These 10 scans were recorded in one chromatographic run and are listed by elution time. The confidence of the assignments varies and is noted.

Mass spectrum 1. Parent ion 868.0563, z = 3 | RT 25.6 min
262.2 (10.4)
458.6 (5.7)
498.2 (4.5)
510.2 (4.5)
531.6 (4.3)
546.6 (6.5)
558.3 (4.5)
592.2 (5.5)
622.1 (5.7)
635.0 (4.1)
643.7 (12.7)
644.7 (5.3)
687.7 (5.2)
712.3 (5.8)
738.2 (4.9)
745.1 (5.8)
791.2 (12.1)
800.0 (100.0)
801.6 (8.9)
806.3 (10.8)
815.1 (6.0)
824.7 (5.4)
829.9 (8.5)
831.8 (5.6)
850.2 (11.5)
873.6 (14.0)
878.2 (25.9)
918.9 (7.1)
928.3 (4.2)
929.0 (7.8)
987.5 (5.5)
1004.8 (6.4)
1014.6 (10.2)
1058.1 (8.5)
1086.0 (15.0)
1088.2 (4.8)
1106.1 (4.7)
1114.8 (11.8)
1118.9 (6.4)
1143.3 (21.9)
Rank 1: GEMGGGSGNTGVPGASPAAEGNKNQDSR (confidence 90%)
Chemical formula: C101H164N36O43S; Precursor neutral mass: 2601.147 Da
Fragment annotation:
* 687.7 = y(13)++
* 791.2 = y(16)-H2O++
* 800.0 = y(16)++
* 831.8 = b(10)-NH3
* 878.2 = y(18)++
* 918.9 = y(8)
* 1004.8 = b(12)
* 1114.8 = y(24)++
* 1118.9 = y(10)
* 1143.3 = y(25)++

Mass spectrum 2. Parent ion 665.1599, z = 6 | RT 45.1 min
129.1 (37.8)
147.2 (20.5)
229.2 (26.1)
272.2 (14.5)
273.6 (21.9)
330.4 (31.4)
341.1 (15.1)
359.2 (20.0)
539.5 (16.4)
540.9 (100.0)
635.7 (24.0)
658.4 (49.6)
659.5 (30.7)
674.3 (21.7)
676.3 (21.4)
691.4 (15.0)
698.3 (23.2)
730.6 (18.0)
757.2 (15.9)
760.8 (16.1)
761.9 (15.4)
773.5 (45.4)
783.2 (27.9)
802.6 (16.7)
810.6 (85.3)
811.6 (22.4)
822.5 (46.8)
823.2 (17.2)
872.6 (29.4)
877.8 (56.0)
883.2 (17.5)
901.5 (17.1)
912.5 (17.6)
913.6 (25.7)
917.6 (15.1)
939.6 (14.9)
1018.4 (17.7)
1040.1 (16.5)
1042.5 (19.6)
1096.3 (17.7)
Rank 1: (+43.01)-GAGSEAGKPAAETDAPQHRPAPNIPQFTKDEDLHAYR (confidence 35%)
Precursor neutral mass: 3984.916 Da
Fragment annotation:
* 229.2 = b(3)
* 330.4 = y(5)++
* 658.4 = b(20)+++
* 802.6 = y(20)+++
* 810.6 = y(13)++
* 822.5 = b(25)+++
* 877.8 = y(22)+++
* 901.5 = y(23)+++
* 912.5 = a(11)
* 939.6 = y(24)+++
* 1018.4 = y(8)
* 1040.1 = y(27)+++
* 1096.3 = y(29)+++

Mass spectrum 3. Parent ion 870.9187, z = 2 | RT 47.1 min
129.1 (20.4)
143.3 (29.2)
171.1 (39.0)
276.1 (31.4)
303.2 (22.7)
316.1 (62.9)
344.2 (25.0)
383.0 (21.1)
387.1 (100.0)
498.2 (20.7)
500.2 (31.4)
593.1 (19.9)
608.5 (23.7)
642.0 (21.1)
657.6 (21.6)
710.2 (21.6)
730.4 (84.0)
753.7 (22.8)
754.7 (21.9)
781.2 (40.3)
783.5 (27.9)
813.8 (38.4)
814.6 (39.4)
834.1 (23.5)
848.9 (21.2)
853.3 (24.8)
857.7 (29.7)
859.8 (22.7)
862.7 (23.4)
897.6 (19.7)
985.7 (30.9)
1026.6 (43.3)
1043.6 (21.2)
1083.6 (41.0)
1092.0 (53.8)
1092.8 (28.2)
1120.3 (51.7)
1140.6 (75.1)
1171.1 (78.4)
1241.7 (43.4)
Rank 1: (+43.01)-AGAGSLTGPANAPGQGDTR (confidence 25%)
Precursor neutral mass: 1739.823 Da
Fragment annotation:
* 276.1 = y(2)
* 387.1 = b(5)
* 500.2 = b(6)
* 730.4 = y(7)
* 783.5 = y(8)-H2O
* 813.8 = y(18)++
* 862.7 = prec-NH3++
* 1083.6 = y(11)
* 1140.6 = y(12)
* 1241.7 = y(13)

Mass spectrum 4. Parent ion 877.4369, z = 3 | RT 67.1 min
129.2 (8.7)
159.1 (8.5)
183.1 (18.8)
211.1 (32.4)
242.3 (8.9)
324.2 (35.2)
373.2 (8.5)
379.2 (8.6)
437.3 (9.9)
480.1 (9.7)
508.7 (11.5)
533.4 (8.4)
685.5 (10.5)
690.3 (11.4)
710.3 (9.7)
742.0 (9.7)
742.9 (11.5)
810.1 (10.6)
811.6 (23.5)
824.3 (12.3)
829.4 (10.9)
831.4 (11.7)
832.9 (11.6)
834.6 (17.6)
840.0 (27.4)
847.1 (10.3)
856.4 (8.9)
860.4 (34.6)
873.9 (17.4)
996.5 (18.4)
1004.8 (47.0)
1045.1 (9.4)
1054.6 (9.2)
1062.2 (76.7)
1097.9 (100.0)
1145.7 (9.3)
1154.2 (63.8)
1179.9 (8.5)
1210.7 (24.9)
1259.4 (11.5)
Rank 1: IPLIAN(+0.98)GTIDLEC(+57.02)GSTTNNADRQR (confidence 70%)
Precursor neutral mass: 2629.289 Da
Fragment annotation:
* 183.1 = a(2)
* 211.1 = b(2)
* 324.2 = b(3)
* 437.3 = b(4)
* 690.3 = y(12)++
* 811.6 = y(14)++
* 829.4 = b(16)++
* 840.0 = y(23)+++
* 856.4 = y(7)-NH3
* 1004.8 = y(18)++
* 1062.2 = y(19)++
* 1097.9 = y(20)++
* 1154.2 = y(21)++
* 1210.7 = y(22)++
* 1259.4 = y(23)++

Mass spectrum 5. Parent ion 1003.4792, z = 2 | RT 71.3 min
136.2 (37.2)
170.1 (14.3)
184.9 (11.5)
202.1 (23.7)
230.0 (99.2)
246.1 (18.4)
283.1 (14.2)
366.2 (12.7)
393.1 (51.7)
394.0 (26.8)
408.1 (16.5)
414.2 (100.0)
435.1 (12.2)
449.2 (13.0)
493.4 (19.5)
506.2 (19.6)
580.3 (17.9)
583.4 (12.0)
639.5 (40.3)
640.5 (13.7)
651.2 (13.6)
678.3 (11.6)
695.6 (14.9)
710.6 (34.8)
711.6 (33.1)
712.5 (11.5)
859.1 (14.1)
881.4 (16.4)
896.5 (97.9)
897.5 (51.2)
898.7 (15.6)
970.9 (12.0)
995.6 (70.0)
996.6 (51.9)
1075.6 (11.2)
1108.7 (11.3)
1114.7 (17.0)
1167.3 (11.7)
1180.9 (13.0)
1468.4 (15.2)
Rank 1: (+57.02)-GDYFGDDALVGEAGPAPAVK (confidence 70%)
Precursor neutral mass: 2004.944 Da
Fragment annotation:
* 136.2 = imm Y
* 202.1 = a(2)
* 230.0 = b(2)
* 246.1 = y(2)
* 393.1 = b(3)
* 414.2 = y(4)
* 449.2 = y(10)++
* 639.5 = y(7)
* 640.5 = y(7) isotope
* 710.6 = y(8)
* 896.5 = y(10)
* 897.5 = y(10) isotope
* 995.6 = y(11)
* 996.6 = y(11) isotope
* 1108.7 = y(12)
* 1167.3 = b(11)

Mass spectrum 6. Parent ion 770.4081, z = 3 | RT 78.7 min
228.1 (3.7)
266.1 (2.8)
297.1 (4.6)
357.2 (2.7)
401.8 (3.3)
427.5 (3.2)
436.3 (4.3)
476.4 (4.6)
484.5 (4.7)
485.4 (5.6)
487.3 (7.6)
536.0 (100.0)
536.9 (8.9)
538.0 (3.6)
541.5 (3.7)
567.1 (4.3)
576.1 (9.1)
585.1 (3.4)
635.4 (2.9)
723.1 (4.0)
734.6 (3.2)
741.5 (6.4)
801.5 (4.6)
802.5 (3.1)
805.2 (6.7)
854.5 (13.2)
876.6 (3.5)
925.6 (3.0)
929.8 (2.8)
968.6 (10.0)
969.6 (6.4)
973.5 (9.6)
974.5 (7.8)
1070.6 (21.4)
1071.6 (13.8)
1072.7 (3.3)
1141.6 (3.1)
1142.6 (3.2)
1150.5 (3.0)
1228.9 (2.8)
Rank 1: (+43.01)-KAHFTLLNISAPPAAVAEMER (confidence 75%); alternatively K(+43.01)AHFTLLNISAPPAAVAEMER (confidence 15%)
Positional isomers that this scan does not fully resolve.
Protein: Small ribosomal subunit protein bS6 (rpsF, A9W8G4); Residues: 57-77; Precursor neutral mass: 2308.202 Da
Fragment annotation under the best match:
* 487.3 = y(9)++
* 536.0 = y(10)++
* 541.5 = b(9)++
* 576.1 = b(10)-H2O++
* 585.1 = b(10)++
* 635.4 = y(5)
* 741.5 = b(6)
* 854.5 = b(7)
* 876.6 = y(8)
* 968.6 = b(8)
* 969.6 = b(8) isotope
* 973.5 = y(9)
* 1070.6 = y(10)
* 1071.6 = y(10) isotope
* 1141.6 = y(11)

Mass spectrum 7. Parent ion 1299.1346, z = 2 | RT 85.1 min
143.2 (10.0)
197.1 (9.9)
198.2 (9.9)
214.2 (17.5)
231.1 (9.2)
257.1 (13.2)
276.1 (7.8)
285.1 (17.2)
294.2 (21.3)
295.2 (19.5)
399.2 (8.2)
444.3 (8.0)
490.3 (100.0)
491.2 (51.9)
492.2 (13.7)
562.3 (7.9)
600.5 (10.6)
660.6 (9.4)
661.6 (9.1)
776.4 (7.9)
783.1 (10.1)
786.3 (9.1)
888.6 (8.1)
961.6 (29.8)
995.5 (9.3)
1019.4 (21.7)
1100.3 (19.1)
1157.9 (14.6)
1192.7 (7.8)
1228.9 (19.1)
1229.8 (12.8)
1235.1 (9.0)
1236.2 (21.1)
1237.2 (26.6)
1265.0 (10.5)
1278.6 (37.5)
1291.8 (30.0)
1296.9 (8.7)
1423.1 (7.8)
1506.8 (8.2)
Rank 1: (+43.01)-VAANYGGNDEAANAFKAETGIPVFK (confidence 40%)
Precursor neutral mass: 2596.255 Da
Fragment annotation:
* 143.2 = b(1)
* 197.1 = b(2)-NH3
* 214.2 = b(2)
* 257.1 = a(3)
* 276.1 = y(2)-H2O
* 285.1 = b(3)
* 294.2 = y(2)
* 399.2 = b(4)
* 490.3 = y(4)
* 562.3 = b(5)
* 660.6 = y(6)
* 961.6 = y(9)
* 1100.3 = y(21)++
* 1192.7 = y(23)++

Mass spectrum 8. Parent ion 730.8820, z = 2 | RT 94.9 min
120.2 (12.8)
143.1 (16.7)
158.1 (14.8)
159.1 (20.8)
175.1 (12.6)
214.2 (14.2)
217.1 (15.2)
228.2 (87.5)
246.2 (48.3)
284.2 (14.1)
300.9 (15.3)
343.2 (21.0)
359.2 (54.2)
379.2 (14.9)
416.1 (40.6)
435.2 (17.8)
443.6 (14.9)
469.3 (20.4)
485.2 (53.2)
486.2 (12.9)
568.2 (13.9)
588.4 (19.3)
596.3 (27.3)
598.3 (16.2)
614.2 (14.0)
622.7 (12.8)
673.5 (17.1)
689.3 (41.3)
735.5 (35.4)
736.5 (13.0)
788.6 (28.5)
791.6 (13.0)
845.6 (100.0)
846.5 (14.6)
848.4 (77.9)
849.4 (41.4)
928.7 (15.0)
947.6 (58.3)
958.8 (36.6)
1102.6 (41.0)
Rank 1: (+43.01)-ALMGSLGVTNLDAR (confidence 90%)
Chemical formula: C60H105N19O21S; Protein: NADH-quinone oxidoreductase (nuoG, A0A2N9AWG6); Residues: 333-346; Precursor neutral mass: 1459.749 Da
Fragment annotation:
* 158.1 = y(1)-NH3
* 175.1 = y(1)
* 228.2 = b(2)
* 246.2 = y(2)
* 343.2 = y(3)-H2O
* 359.2 = b(3)
* 416.1 = b(4)
* 485.2 = b(5)-H2O
* 486.2 = b(5)-H2O isotope
* 588.4 = y(5)
* 598.3 = b(6)-H2O
* 673.5 = b(7)
* 689.3 = y(6)
* 788.6 = y(7)
* 845.6 = y(8)
* 846.5 = y(8) isotope
* 958.8 = y(9)
* 1102.6 = y(11)

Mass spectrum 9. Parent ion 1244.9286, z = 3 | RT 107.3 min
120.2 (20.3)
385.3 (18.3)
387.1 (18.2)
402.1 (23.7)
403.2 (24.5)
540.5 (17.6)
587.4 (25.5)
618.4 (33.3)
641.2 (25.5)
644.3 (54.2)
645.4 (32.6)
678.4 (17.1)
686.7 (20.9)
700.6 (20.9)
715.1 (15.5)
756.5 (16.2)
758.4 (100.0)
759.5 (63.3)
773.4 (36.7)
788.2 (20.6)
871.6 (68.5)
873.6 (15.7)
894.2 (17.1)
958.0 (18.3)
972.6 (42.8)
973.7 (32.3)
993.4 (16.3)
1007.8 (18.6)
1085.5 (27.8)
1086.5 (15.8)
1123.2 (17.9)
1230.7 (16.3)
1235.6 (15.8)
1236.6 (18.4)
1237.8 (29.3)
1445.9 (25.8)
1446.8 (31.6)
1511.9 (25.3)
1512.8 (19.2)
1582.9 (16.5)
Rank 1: LGEADEIAHAVEYLASDEAGFVN(+0.98)GSTLTINGGQHFV (confidence 65%); alternatively LGEADEIAHAVEYLASDEAGFVNGSTLTIN(+0.98)GGQHFV (confidence 5%)
Positional isomers that this scan does not fully resolve.
Precursor neutral mass: 3731.764 Da
Fragment annotation under the best match:
* 120.2 = imm F
* 402.1 = y(3)
* 587.4 = y(5)
* 618.4 = b(12)++
* 644.3 = y(6)
* 756.5 = b(14)++
* 758.4 = y(7)
* 759.5 = y(7) isotope
* 871.6 = y(8)
* 972.6 = y(9)
* 973.7 = y(9) isotope
* 993.4 = b(19)++
* 1007.8 = b(10)
* 1085.5 = y(10)
* 1086.5 = y(10) isotope
* 1230.7 = b(24)++
* 1235.6 = b(12)
* 1445.9 = y(14)
* 1511.9 = b(14)
* 1512.8 = b(14) isotope
* 1582.9 = b(15)

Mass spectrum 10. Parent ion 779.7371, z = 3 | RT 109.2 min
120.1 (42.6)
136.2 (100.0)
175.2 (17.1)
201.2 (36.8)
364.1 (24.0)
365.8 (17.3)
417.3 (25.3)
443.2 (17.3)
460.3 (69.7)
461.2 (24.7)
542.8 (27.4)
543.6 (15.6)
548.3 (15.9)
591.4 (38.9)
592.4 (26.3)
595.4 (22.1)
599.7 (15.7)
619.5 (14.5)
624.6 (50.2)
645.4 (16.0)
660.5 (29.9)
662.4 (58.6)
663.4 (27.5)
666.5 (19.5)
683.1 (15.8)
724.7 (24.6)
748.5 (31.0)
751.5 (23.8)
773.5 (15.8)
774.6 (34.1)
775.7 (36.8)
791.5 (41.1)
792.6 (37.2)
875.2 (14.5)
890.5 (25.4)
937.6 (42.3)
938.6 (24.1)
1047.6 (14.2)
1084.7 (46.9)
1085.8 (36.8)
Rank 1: LPVTALVDQFYAEVEAMGGK(+43.01)R (confidence 40%)
Precursor neutral mass: 2336.189 Da
Fragment annotation:
* 120.1 = imm F
* 136.2 = imm Y
* 175.2 = y(1)
* 460.3 = y(4)
* 461.2 = y(4) isotope
* 542.8 = b(10)++
* 591.4 = y(5)
* 595.4 = b(6)
* 624.6 = b(11)++
* 645.4 = y(6)-NH3
* 662.4 = y(6)
* 663.4 = y(6) isotope
* 666.5 = a(7)
* 724.7 = b(13)++
* 773.5 = y(7)-H2O
* 791.5 = y(7)
* 890.5 = y(8)
* 937.6 = b(9)
* 938.6 = b(9) isotope
* 1084.7 = b(10)
* 1085.8 = b(10) isotope

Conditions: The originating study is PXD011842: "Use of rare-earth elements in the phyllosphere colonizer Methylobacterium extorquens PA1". Organism: Methylorubrum extorquens PA1. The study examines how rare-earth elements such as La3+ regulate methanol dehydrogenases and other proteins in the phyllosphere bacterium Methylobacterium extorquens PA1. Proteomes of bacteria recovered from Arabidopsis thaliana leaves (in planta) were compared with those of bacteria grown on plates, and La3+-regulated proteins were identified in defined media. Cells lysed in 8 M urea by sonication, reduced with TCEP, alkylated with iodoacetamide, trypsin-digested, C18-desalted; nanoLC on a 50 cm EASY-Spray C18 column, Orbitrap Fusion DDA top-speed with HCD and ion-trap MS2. Experimental condition: strain: PA1; material: bacterial cells. Digest: trypsin. Mass spectrometer Orbitrap Fusion, fragmentation HCD. The fragment scans are low resolution (about ±0.5 m/z).